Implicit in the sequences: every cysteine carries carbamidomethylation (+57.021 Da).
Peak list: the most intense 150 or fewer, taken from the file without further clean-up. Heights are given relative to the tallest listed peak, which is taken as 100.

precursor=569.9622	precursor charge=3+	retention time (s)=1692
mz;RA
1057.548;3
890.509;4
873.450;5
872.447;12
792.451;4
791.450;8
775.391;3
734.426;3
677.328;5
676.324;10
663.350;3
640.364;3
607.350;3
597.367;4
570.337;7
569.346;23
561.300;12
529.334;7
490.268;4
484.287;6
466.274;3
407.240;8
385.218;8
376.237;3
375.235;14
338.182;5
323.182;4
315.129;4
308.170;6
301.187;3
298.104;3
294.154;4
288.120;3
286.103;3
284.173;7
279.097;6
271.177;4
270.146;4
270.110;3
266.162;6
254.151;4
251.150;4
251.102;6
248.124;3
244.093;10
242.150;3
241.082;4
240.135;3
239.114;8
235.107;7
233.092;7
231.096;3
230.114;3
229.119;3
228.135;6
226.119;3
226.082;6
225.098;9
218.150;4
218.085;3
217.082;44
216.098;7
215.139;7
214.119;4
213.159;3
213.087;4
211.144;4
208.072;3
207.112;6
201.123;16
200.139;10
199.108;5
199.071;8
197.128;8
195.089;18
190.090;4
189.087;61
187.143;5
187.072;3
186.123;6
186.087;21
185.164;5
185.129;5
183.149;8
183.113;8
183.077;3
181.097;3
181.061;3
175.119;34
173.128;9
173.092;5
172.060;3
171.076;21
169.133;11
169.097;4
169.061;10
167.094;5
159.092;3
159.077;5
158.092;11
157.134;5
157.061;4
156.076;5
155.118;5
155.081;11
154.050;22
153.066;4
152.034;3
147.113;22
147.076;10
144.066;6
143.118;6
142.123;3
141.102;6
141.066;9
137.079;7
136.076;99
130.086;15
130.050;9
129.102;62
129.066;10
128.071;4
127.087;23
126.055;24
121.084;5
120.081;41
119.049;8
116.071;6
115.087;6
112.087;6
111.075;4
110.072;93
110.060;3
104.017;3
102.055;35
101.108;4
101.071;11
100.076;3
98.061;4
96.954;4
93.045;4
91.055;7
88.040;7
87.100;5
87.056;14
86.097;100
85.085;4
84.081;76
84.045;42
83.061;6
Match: SEANESSLVGHLVTHK - 99%
Mods: none
Formula: C72H118N22O26
Precursor error: +3.5 ppm
Share of listed intensity explained: 42%
Cleavages seen: 10 of 15
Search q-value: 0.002
Residues the ladder does not order: S1-E2, N4-L8
Labelled peaks: 84.05 -> imm. E-H2O | 84.08 -> imm. K-NH3 | 85.09 -> imm. K-NH3 isotope | 86.10 -> imm. L/I | 87.06 -> imm. N | 87.10 -> imm. L/I isotope | 101.11 -> imm. K | 102.06 -> imm. E | 110.07 -> imm. H | 111.08 -> imm. H isotope | 129.10 -> y1-H2O | 130.09 -> y1-NH3 | 147.11 -> y1 | 189.09 -> a2 | 190.09 -> a2 isotope | 199.07 -> b2-H2O | 217.08 -> b2 | 218.09 -> b2 isotope | 266.16 -> y2-H2O | 270.11 -> b3-H2O | 284.17 -> y2 | 288.12 -> b3 | 294.15 -> VGH internal | 308.17 -> GHL internal | 315.13 -> EAN internal | 338.18 -> VTH internal | 385.22 -> y3 | 407.24 -> LVGH internal | 466.27 -> y4-H2O | 484.29 -> y4 | 597.37 -> y5 | 734.43 -> y6 | 791.45 -> y7 | 792.45 -> y7 isotope | 890.51 -> y8

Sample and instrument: Peptides were produced with trypsin as the protease. The technique used to fragment the peptides was HCD.